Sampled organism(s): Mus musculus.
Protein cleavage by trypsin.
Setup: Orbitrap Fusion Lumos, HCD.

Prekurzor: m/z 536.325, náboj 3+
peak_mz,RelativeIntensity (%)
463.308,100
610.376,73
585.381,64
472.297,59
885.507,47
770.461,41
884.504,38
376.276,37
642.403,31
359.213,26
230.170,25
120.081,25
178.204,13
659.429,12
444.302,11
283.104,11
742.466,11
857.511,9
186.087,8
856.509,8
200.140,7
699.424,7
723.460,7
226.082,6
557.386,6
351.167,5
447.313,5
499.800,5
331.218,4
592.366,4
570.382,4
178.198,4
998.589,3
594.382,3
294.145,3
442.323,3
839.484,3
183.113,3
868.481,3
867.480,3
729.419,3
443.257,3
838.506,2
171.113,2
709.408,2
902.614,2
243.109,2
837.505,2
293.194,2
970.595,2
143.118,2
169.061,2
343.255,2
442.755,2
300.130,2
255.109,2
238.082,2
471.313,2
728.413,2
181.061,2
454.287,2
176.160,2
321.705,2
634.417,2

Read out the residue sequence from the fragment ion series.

For precursor m/z 536.325 and charge 3+: neutral mass 1605.953 Da.

Take water plus a proton (19.018) as the start and read the y series from the C-terminus:
y1 376.276: +357.258 = K(+229.16)
y2 463.308: +87.032 = S
y3 610.376: +147.068 = F
y4 723.460: +113.084 = L/I
y5 837.505: +114.045 = N
From the final y ion to the full peptide (MH+): 769.46 = a stretch of undetermined residues

b series, read from the N-terminus, beginning at a proton (1.007):
b1 359.213: +358.206 = E with the terminal +229.16
b2 472.297: +113.084 = L/I
b3 585.381: +113.084 = L/I
b4 642.403: +57.022 = G
b5 770.461: +128.058 = Q
b6 884.504: +114.043 = N

The matching peptide is [+229.1629]-EILGQNLFSK[+229.1629]; 1605.950 Da is its calculated mass. The mass differences alone cannot distinguish L from I.

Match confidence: very strong, 99%
Fragment matches: 120.081 (F immonium), 143.118 (int(LG-CO)), 171.113 (int(LG)), 186.087 (int(GQ)), 230.170 (tag ion), 243.109 (int(QN)), 300.130 (int(GQN)), 331.218 (a1), 359.213 (b1), 376.276 (y1), 444.302 (a2), 454.287 (b2-H2O), 463.308 (y2), 472.297 (b2), 557.386 (a3), 585.381 (b3), 592.366 (y3-H2O), 610.376 (y3), 642.403 (b4), 723.460 (y4), 742.466 (a5), 770.461 (b5), 837.505 (y5), 838.506 (y5 M+1), 856.509 (a6), 857.511 (a6 M+1), 867.480 (b6-NH3), 868.481 (b6-NH3 M+1), 884.504 (b6)